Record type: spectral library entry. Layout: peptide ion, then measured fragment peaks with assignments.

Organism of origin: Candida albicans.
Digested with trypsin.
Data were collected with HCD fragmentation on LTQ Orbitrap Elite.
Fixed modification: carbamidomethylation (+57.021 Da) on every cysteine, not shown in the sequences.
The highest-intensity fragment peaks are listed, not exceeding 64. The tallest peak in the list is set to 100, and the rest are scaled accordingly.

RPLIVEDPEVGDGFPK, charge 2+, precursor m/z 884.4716
101.072:5
101.109:3 immonium K
110.072:8
120.082:25 immonium F
129.103:22 y(1)-H2O+
130.087:7 y(1)-NH3+
136.077:3
147.114:20 y(1)+
157.109:4
159.092:5
175.120:3
183.150:10 int. PL-CO
201.125:3 int. VE-CO
211.145:21 int. PL
216.100:7
226.156:17 y(2)-H2O+
229.120:3 int. VE
244.167:100 y(2)+
254.163:4 b(2)+
269.109:3
310.215:11
324.230:12 int. PLI
333.194:18
342.206:3 int. IVE
391.237:5 y(3)+
395.305:6
415.202:3
423.299:10 int. PLIV
439.258:13
444.227:10
448.261:16 y(4)+
462.237:11
480.334:3 b(4)+
524.347:6
525.289:3 b(9)++
552.342:29 int. PLIVE
561.306:15
563.294:3
620.306:6 y(6)+
625.342:4
708.445:5 b(6)+
710.430:8
719.373:4 y(7)+
738.425:8
771.448:7
777.861:3
805.471:4
806.450:5 b(7)-NH3+
823.472:56 b(7)+
866.528:5
875.470:8 parent-H2O++
875.962:9 parent-NH3++
886.534:17
886.922:4
945.473:17 y(9)+
1031.556:3 b(9)-H2O+
1032.560:3 b(9)-H2O+ M+1
1049.568:15 b(9)+
1148.638:5 b(10)+
1320.687:14 b(12)+
1377.705:10 b(13)+
1479.765:3
1496.784:13 y(14)-H2O+
1524.780:22 b(14)+
Confidence in the match: confident

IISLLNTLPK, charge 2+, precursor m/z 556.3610
110.072:3
120.082:17
129.103:8 y(1)-H2O+
130.087:5 y(1)-NH3+
136.077:7
143.119:13
147.114:11 y(1)+
165.103:3
171.114:5
173.130:12 int. IS-CO
175.120:3
198.089:3 int. NT-H2O
199.182:100 a(2)+
201.125:12 int. IS
215.140:2 int. TL
216.099:6 int. NT
226.157:5 y(2)-H2O+
227.177:28 b(2)+
228.136:5 int. LN
233.167:3
244.167:38 y(2)+
269.188:2
276.137:5
296.199:14 b(3)-H2O+
310.178:2
311.173:9 int. LNT-H2O
314.209:13 b(3)+
329.184:9 int. LNT
357.252:6 y(3)+
397.247:4
398.207:2
405.178:4
423.265:3
424.259:3
427.298:3 b(4)+
428.255:2 int. SLLN
442.271:3 int. LLNT
458.301:4 y(4)+
493.280:6
494.270:3
510.334:2
511.290:15
512.284:6
518.267:3
529.301:10
572.343:7 y(5)+
579.357:3
597.369:3
606.366:4
607.358:2
624.376:8
625.369:6
642.386:5
680.368:2
685.430:10 y(6)+
688.407:4
775.436:2
798.509:5 y(7)+
801.489:2
827.437:7
868.524:2 y(8)-NH3+
885.546:46 y(8)+
888.526:2
998.631:6 y(9)+
Confidence in the match: confident

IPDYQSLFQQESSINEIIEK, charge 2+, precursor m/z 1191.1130
101.072:24 immonium Q
102.056:25 immonium E
120.082:86 immonium F
129.067:28
129.103:71 y(1)-H2O+
130.087:21 y(1)-NH3+
136.076:53 immonium Y
147.114:38 y(1)+
175.120:35
211.146:35 b(2)+
213.089:67
215.141:26
240.098:20
243.135:23
244.094:31
258.109:30
258.147:30 y(2)-H2O+
276.157:49 y(2)+
288.104:72
326.173:41 b(3)+
357.179:29 int. INE
360.157:28
376.152:46 int. PDY
389.243:58 y(3)+
401.187:43
502.326:32 y(4)+
504.211:100 int. PDYQ
591.249:24
617.291:40 b(5)+
686.319:50 b(6)-H2O+
704.326:33 b(6)+
745.415:68 y(6)+
776.417:26
851.406:24
875.475:27
940.443:24
942.540:80
943.525:37
964.474:20 b(8)+
976.455:21
1032.554:30 y(9)+
1089.589:31
1131.591:37
1161.591:33 y(10)+
1176.545:35
1262.644:22
1272.638:21 y(11)-NH3+
1275.610:35
1289.654:30 y(11)+
1290.647:33 y(11)+ M+1
1400.680:22 y(12)-NH3+
1409.704:26
1417.691:42 y(12)+
1418.718:27
1453.792:32
1475.706:31
1476.712:41
1506.715:21
1564.764:47 y(13)+
1764.888:23 y(15)+
1765.886:35 y(15)+ M+1
1780.898:58
1781.864:43
1793.876:25
Confidence in the match: probable

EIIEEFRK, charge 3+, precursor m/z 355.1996
102.056:23 a(1)+
110.072:27
112.088:5 immonium R-NH3
115.088:6
120.082:34 immonium F
129.067:44
129.103:26 y(1)-H2O+
130.087:14 y(1)-NH3+
136.076:6
147.114:18 y(1)+
158.093:4
166.062:8
167.082:3
169.134:7
170.061:4
170.119:3
173.129:8
175.120:18
195.077:6
197.130:100
199.182:17 int. II-CO
201.124:8
213.088:16
215.140:46 a(2)+
220.109:6
225.124:5 b(2)-H2O+
225.646:7 y(3)++
227.177:7 int. II
231.097:5
237.136:12
241.083:4
243.135:15 b(2)+
281.162:14 y(4)-H2O++
285.011:8
286.188:7 y(2)-NH3+
287.152:4
303.215:11 y(2)+
322.189:17
326.173:6
345.684:57 y(5)-H2O++
352.205:4
369.226:8
393.220:5
411.231:13 y(6)++
433.220:4 int. EFR
433.262:4 y(3)-NH3+
450.285:32 y(3)+
451.232:13
482.311:7
503.296:7
506.276:4
544.247:4
561.321:5 y(4)-H2O+
562.257:10
563.270:4
579.328:46 y(4)+
580.274:12
580.339:9
581.268:5
595.399:3
632.340:9
690.361:8 y(5)-H2O+
708.371:60 y(5)+
745.421:4
Confidence in the match: confident

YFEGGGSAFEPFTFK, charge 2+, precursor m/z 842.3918
101.072:9
102.056:8 immonium E
110.072:14
120.082:85 immonium F
129.103:24 y(1)-H2O+
130.087:12 y(1)-NH3+
136.077:100 immonium Y
143.119:14
147.114:32 y(1)+
156.078:12
157.135:19
169.098:15
173.130:12
175.120:11
185.130:36
186.123:8
187.073:8
187.145:25
197.093:12
197.130:10
200.105:11
200.141:16
201.125:26
204.136:17
214.120:66
215.140:14
228.135:13
242.151:28
249.125:9
250.120:14
268.168:9
272.162:16
277.120:10
278.115:9
283.146:76 a(2)+
285.194:21
294.183:10 y(2)+
301.189:77
311.141:24 b(2)+
313.189:45
324.169:11
372.227:50
395.231:12 y(3)+
398.279:23
426.275:9
445.282:9
542.336:14
592.353:11
639.354:48 y(5)+
778.460:11
844.457:17
892.490:9
899.491:10
915.465:10 y(7)+
925.519:9
991.574:8
1040.545:8
1126.619:23
1127.605:25
1244.610:17 y(12)+
1257.657:23
1356.648:14
1373.646:10 y(13)+
1469.734:10
Confidence in the match: confident